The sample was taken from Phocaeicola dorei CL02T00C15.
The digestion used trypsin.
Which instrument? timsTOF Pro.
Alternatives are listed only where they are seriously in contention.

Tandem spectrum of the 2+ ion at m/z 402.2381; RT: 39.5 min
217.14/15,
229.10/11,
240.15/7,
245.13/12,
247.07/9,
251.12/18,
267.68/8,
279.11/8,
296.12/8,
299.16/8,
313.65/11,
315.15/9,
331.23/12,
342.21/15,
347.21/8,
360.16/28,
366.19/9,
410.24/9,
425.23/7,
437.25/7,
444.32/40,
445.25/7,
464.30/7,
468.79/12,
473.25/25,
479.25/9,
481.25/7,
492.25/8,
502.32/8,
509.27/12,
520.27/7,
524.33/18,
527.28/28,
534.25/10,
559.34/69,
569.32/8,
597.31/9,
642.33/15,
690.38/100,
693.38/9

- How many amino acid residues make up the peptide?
  7 residues.

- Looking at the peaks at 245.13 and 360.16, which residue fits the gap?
  The separation is 115.03, consistent with aspartate (D) at residue mass 115.03.

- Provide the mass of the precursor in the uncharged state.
  From (m/z − 1.00728) × 2 we get 802.462 Da.

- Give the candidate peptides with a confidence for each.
  LMDIAIK
Assignment confidence: 0.90

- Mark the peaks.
  690.38: y6+, 559.34: y5+, 444.32: y4+, 360.16: b3+, 473.25: b4+, 217.14: a2+, 331.23: y3+, 245.13: b2+, 247.07: internal MD, 445.25: a4+

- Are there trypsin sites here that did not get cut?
  There are none.